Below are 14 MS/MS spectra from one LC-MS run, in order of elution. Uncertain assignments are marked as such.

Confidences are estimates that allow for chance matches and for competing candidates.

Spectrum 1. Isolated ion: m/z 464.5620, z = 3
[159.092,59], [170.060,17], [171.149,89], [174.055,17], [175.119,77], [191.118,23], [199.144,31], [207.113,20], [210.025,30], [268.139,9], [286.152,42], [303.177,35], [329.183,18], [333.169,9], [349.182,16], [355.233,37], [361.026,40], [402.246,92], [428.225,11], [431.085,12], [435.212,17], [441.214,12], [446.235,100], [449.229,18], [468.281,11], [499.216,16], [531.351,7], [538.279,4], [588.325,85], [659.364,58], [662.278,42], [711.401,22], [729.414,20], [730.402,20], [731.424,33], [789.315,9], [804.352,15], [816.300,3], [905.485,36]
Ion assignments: 175.119 (y1 +R), 303.177 (y2 +Q), 402.246 (y3 +V), 588.325 (y4 +W), 659.364 (y5 +A), 730.402 (y6 +A), 499.216 (b5), 662.278 (b6 +Y), 804.352 (b8 +AA), 286.152 (y2-NH3), 159.092 (W immonium)
Rank 1: KED(-h2o)GSYAAWVQR (prob. 60%); alternatively KE(-h2o)DGSYAAWVQR (prob. 15%); alternatively KEDGS(-h2o)YAAWVQR (prob. 10%)

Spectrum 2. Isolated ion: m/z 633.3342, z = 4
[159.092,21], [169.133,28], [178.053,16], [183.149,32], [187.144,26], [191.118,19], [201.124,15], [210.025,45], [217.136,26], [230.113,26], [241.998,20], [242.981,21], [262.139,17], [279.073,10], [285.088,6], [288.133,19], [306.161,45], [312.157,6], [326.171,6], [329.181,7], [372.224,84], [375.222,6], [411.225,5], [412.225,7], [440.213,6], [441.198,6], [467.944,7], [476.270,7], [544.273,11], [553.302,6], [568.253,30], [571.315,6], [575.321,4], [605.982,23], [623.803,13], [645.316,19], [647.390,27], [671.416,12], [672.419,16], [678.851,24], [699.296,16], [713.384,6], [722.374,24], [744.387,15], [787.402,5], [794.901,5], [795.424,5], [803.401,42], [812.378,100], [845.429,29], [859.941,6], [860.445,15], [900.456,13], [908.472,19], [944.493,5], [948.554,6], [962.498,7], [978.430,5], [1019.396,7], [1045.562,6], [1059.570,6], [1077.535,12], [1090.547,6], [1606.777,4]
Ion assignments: 262.139 (y2 +DK), 375.222 (y3 +I), 476.270 (y4 +T), 803.401 (y14 2+), 859.941 (y15 2+ +I), 908.472 (y16 2+ +P), 605.982 (y16 3+), 571.315 (b5), 713.384 (b7 +AA), 1077.535 (b20 2+), 794.901 (y14-NH3 2+), 312.157 (b3-H2O), 440.213 (b4-H2O), 441.198 (b4-NH3), 553.302 (b5-H2O), 860.445 (y15 2+ isotope)
Rank 1: ESLQLAAPIDDTDQEGKKITIDK with an M+2 precursor (prob. 90%)
Mods: none | Calculated monoisotopic mass: 2527.3017 Da | Intensity explained: 17% | Protein's organism: Salmo salar

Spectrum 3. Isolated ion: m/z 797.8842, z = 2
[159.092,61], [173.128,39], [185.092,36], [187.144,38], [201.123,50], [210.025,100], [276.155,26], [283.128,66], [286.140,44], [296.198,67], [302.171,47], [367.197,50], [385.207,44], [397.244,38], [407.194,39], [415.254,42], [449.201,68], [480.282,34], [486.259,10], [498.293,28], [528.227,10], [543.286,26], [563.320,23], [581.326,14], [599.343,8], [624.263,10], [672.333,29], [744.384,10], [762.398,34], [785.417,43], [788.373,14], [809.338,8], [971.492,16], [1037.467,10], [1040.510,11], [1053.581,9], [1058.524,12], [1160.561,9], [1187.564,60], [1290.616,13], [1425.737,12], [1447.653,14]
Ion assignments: 276.155 (y2 +EK), 407.194 (y3 +M), 809.338 (y6 +WSE), 543.286 (b5), 672.333 (b6 +E), 785.417 (b7 +L), 971.492 (b8 +W), 1058.524 (b9 +S), 1187.564 (b10 +E), 1447.653 (b12 +ME), 1040.510 (b9-H2O), 187.144 (a2), 788.373 (parent-H2O 2+), 159.092 (W immonium)
Rank 1: TLRGDELWSEMEK with an M+1 precursor (prob. 99%)
Mods: none | Calculated monoisotopic mass: 1592.7505 Da | Intensity explained: 30% | Protein's organism: Salmo salar

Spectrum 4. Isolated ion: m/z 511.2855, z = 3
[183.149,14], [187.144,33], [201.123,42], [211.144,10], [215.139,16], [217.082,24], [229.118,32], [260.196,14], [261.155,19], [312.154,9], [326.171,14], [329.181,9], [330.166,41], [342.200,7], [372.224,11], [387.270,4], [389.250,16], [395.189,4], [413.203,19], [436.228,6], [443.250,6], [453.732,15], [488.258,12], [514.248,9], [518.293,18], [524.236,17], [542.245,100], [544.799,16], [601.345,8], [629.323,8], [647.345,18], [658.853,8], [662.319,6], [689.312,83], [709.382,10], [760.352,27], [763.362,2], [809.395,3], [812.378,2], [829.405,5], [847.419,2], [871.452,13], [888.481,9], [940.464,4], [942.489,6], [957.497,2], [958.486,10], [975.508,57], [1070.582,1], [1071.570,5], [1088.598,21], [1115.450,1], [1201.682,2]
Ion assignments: 261.155 (y2 +NK), 389.250 (y3 +K), 518.293 (y4 +E), 647.345 (y5 +E), 888.481 (y7 +QL), 975.508 (y8 +S), 488.258 (y8 2+), 1088.598 (y9 +L), 544.799 (y9 2+), 1201.682 (y10 +L), 601.345 (y10 2+), 658.853 (y11 2+ +D), 709.382 (y12 2+ +T), 215.139 (b2 +IT), 330.166 (b3 +D), 443.250 (b4 +L), 372.224 (y3-NH3), 629.323 (y5-H2O), 871.452 (y7-NH3), 436.228 (y7-NH3 2+), 957.497 (y8-H2O), 958.486 (y8-NH3), 1070.582 (y9-H2O), 1071.570 (y9-NH3), 312.154 (b3-H2O), 187.144 (a2), 201.123 (int. LS), 217.082 (int. TD), 229.118 (int. DL), 329.181 (int. LSQ), 342.200 (int. DLL)
Rank 1: ITDLLSQLEEKNK with an M+1 precursor (prob. 99%)
Mods: none | Calculated monoisotopic mass: 1529.8301 Da | Intensity explained: 58% | Protein's organism: Salmo salar

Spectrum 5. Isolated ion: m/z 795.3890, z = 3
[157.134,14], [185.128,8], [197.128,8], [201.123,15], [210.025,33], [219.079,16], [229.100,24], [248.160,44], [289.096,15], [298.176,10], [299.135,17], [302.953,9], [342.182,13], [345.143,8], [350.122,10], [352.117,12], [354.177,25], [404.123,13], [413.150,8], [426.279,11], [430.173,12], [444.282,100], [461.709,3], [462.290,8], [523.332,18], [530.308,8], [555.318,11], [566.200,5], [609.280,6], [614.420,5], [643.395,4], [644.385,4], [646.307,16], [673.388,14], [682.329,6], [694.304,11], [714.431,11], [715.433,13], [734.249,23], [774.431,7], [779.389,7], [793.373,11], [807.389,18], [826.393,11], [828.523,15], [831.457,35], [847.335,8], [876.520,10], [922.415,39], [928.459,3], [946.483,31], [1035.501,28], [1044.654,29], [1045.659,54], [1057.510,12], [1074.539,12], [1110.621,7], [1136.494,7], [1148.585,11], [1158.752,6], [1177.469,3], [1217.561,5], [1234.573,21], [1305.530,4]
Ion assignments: 248.160 (y2 +TK), 444.282 (y4 +PV), 673.388 (y6 +TQ), 774.431 (y7 +T), 831.457 (y8 +G), 946.483 (y9 +D), 1074.539 (y10 +Q), 1234.573 (y11 +C(cam)), 646.307 (b6), 793.373 (b7 +F), 922.415 (b8 +E), 461.709 (b8 2+), 1035.501 (b9 +L), 1148.585 (b10 +L), 555.318 (y5-NH3), 1057.510 (y10-NH3), 609.280 (y11-NH3 2+), 201.123 (a2), 197.128 (int. PV), 289.096 (int. C(cam)Q), 298.176 (int. PVT), 404.123 (int. C(cam)QD)
Rank 1: DLKSSDFELLC(cam)QDGTTQPVTK with an M+2 precursor (prob. 99%)
Mods: carbamidomethylation on C11 | Calculated monoisotopic mass: 2381.1421 Da | Intensity explained: 47%

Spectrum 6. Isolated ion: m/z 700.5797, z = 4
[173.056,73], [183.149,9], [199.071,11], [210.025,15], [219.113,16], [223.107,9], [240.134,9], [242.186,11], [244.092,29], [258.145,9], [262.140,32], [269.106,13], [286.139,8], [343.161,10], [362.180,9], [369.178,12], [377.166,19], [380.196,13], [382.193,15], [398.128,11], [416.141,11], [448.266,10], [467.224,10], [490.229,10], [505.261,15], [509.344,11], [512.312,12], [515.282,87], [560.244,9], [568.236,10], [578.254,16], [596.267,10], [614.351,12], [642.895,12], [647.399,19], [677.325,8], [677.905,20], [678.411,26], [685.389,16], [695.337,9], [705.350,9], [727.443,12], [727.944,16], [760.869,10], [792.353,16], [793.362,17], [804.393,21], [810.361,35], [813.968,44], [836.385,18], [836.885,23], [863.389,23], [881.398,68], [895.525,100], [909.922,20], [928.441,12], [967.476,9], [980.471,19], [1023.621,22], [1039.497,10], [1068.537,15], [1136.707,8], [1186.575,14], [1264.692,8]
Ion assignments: 262.140 (y2 +DK), 377.166 (y3 +D), 505.261 (y4 +K), 928.441 (y7 +YM(ox)I), 836.385 (y13 2+), 909.922 (y14 2+ +F), 380.196 (b3 +ELH), 467.224 (b4 +S), 596.267 (b5 +E), 695.337 (b6 +V), 810.361 (b7 +D), 881.398 (b8 +A), 980.471 (b9 +V), 804.393 (y13-CH4SO 2+), 362.180 (b3-H2O), 578.254 (b5-H2O), 677.325 (b6-H2O), 792.353 (b7-H2O), 863.389 (b8-H2O), 286.139 (int. VDA), 793.362 (b7-H2O isotope), 836.885 (y13 2+ isotope)
Rank 1: ELHSEVDAVFSYENHLYM(ox)IKDDK with an M+1 precursor (prob. 98%)
Mods: oxidation on M18 | Calculated monoisotopic mass: 2797.2905 Da | Intensity explained: 35% | Protein's organism: Salmo salar

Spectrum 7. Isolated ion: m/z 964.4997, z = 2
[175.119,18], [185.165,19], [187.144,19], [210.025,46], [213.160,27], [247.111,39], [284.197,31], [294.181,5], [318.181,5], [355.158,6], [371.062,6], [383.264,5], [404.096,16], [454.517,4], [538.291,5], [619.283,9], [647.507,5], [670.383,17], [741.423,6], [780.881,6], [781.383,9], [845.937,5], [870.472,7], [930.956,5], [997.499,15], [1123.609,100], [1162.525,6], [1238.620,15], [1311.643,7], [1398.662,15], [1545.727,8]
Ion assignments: 175.119 (y1 +R), 670.383 (y6), 741.423 (y7 +A), 1123.609 (y10 +PVE(cam)), 1238.620 (y11 +D), 1398.662 (y12 +C(cam)), 1545.727 (y13 +F), 213.160 (b2 +VL), 284.197 (b3 +A), 383.264 (b4 +V), 185.165 (a2), 318.181 (int. AVF), 355.158 (int. E(cam)AP)
Rank 1: VLAVFC(cam)DPVE(cam)APVVAER (prob. 55%)

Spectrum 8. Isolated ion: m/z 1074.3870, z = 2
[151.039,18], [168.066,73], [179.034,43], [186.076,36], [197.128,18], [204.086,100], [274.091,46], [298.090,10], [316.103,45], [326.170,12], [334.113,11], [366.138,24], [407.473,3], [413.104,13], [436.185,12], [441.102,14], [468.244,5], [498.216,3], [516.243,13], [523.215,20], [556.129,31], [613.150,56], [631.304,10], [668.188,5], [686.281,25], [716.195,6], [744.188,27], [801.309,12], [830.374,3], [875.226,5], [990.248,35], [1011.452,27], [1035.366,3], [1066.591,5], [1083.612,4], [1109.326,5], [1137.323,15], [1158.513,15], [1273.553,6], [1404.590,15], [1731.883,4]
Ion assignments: 436.185 (y3 +C(cam)EK), 523.215 (y4 +S), 686.281 (y5 +Y), 801.309 (y6 +D), 1011.452 (y8 +PL), 1158.513 (y9 +F), 1273.553 (y10 +D), 1404.590 (y11 +M), 441.102 (b3 +C(pyrocam)C(cam)H), 556.129 (b4 +D), 613.150 (b5 +G), 744.188 (b6 +M), 875.226 (b7 +M), 990.248 (b8 +D), 1137.323 (b9 +F), 413.104 (a3), 716.195 (a6), 1109.326 (a9), 326.170 (int. PLD)
Rank 1: C(pyrocam)C(cam)HDGMMDFPLDYSC(cam)EK (prob. 75%)

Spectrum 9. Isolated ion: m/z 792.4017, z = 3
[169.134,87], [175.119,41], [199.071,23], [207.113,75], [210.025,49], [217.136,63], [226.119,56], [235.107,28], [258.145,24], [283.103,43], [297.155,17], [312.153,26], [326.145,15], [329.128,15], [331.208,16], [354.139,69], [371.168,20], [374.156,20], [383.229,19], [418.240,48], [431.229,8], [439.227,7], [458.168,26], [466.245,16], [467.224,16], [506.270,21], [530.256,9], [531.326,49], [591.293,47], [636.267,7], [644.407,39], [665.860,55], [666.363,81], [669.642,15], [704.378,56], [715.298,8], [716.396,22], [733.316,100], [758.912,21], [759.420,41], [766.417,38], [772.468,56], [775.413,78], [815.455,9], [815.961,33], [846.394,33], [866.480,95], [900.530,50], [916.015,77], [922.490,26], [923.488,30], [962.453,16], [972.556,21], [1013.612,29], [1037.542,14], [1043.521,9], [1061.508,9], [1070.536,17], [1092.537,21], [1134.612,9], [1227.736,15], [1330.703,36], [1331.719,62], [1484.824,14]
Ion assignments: 175.119 (y1 +R), 418.240 (y4 +TAA), 531.326 (y5 +L), 644.407 (y6 +L), 772.468 (y7 +Q), 900.530 (y8 +Q), 1013.612 (y9 +L), 1227.736 (y11 +TL), 1484.824 (y13 +QE), 235.107 (b2 +YA), 207.113 (a2)
Rank 1: YAGNSGDSHQETLLQQLLTAAR with an M+2 precursor (prob. 80%); alternatively YAGN(deam)SGDSHQETLLQQLLTAAR with an M+1 precursor (prob. 10%)
Protein's organism: Salmo salar

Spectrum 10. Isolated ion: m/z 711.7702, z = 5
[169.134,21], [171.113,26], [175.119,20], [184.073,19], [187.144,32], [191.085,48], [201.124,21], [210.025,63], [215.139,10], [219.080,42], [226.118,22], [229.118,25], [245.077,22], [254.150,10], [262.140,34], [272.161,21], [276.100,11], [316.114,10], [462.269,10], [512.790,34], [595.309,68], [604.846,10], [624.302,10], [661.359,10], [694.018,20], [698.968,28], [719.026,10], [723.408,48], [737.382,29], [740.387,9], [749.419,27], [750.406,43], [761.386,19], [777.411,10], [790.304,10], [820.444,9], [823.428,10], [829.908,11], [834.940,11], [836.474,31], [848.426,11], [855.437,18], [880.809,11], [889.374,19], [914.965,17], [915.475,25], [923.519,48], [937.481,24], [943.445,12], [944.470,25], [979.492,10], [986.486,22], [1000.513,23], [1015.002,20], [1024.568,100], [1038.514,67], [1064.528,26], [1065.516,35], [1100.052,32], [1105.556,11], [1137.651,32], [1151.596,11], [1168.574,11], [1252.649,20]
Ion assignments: 262.140 (y2 +DK), 595.309 (y5 +GYL), 723.408 (y6 +K), 836.474 (y7 +I), 923.519 (y8 +S), 462.269 (y8 2+), 1024.568 (y9 +T), 512.790 (y9 2+), 1137.651 (y10 +I), 604.846 (y11 2+ +A), 915.475 (y16 2+), 219.080 (b2 +M(ox)A), 276.100 (b3 +G), 944.470 (b26 3+), 986.486 (b18-NH3 2+), 1100.052 (b20-H2O 2+), 191.085 (a2), 316.114 (int. DEA)
Rank 1: M(ox)AGLGLYGHYVRPHVGTYLDEAITSIKGYLDK with an M+1 precursor (prob. 90%)
Mods: oxidation on M1 | Calculated monoisotopic mass: 3552.8075 Da | Intensity explained: 41% | Protein's organism: Salmo salar

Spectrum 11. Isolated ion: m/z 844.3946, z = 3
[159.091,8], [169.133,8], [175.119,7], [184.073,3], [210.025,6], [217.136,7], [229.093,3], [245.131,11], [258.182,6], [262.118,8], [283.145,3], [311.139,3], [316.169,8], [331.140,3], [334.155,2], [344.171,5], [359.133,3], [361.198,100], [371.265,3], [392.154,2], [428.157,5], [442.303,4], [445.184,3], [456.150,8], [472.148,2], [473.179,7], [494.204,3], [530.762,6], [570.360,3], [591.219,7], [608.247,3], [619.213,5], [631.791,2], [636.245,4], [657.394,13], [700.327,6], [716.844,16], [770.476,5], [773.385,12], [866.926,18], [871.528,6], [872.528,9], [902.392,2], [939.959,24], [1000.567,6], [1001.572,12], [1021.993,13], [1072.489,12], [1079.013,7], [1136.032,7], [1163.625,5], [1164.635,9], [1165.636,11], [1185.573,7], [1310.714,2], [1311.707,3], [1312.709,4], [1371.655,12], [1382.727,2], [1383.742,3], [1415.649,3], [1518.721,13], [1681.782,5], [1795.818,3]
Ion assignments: 175.119 (y1 +R), 361.198 (y2 +W), 530.762 (y8 2+), 631.791 (y10 2+ +SD), 716.844 (y12 2+ +GL), 773.385 (y13 2+ +I), 939.959 (y15 2+ +FW), 262.118 (b3 +GGF), 344.171 (y2-NH3), 1415.649 (y12-NH3), 359.133 (b4-NH3), 473.179 (b5-NH3), 636.245 (b6-NH3), 392.154 (int. NNY), 159.091 (W immonium)
Rank 1: GGFNNYFWIGLSDRELEGDWR (prob. 90%)
Mods: none | Calculated monoisotopic mass: 2530.1666 Da | Intensity explained: 40%

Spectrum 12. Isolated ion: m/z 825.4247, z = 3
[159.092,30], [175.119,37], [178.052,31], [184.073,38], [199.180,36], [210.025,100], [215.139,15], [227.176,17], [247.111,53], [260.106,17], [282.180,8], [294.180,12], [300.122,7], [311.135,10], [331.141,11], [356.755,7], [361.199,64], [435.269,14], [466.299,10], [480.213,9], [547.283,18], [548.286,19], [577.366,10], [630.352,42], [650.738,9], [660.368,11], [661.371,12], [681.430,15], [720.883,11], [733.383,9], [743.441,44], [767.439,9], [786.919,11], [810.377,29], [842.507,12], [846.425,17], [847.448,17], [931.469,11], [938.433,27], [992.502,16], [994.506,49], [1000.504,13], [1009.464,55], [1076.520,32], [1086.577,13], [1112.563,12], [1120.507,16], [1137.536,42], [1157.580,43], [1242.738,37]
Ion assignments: 175.119 (y1 +R), 435.269 (y3 +LF), 810.377 (y6 +MED), 938.433 (y7 +Q), 1009.464 (y8 +A), 1137.536 (y9 +Q), 260.106 (b2 +MQ), 331.141 (b3 +A), 733.383 (b13 2+), 1120.507 (y9-NH3), 660.368 (b12-H2O 2+)
Rank 1: MQAQLKPLVDNVQAQMEDLFR (prob. 90%)
Mods: none | Calculated monoisotopic mass: 2473.2458 Da | Intensity explained: 23% | Protein's organism: Salmo salar

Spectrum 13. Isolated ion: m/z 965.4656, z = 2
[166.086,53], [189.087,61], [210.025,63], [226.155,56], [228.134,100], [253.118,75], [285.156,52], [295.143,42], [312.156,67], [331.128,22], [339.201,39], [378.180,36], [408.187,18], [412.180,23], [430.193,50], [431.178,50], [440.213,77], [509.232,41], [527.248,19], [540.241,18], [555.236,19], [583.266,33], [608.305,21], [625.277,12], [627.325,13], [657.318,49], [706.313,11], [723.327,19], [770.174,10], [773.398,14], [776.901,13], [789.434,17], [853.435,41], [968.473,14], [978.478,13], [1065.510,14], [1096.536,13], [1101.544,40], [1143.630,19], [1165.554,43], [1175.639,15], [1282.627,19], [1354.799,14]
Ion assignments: 166.086 (y1 +F), 253.118 (y2 +S), 228.134 (b2 +VQ), 285.156 (b3 +G), 657.318 (b7), 853.435 (b9 +PV), 968.473 (b10 +D), 1096.536 (b11 +Q), 1282.627 (b13 +SV), 1165.554 (b12-H2O), 312.156 (int. VDP), 430.193 (int. VDQS), 440.213 (int. PVDQ), 527.248 (int. PVDQS)
Rank 1: VQGASVDPVDQSVFFTSF (prob. 99%)
Mods: none | Calculated monoisotopic mass: 1928.9156 Da | Intensity explained: 47% | Protein's organism: Salmo salar

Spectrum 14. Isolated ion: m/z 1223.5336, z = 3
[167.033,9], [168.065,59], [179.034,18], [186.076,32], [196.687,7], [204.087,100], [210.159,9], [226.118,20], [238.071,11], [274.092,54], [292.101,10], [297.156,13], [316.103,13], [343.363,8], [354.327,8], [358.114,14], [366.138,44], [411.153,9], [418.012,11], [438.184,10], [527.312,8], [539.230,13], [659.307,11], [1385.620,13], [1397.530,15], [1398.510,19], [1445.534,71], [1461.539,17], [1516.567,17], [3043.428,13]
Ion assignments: 438.184 (y3 +C(cam)MK), 539.230 (y4 +T), 1445.534 (y12), 1516.567 (y13 +A)
Rank 1: MPQASFQEM(ox)AGMVDKIVATVAPC(cam)C(cam)SGDMVTC(cam)MK with an M+2 precursor (prob. 20%); alternatively MPQASFQEMAGM(ox)VDKIVATVAPC(cam)C(cam)SGDMVTC(cam)MK with an M+2 precursor (prob. 15%); alternatively M(ox)PQASFQEMAGMVDKIVATVAPC(cam)C(cam)SGDMVTC(cam)MK with an M+2 precursor (prob. 15%)

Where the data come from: Material from Salmo salar was analysed. Sample conditions: material: blood plasma. Protease for the digest: trypsin. Data were collected on Q Exactive.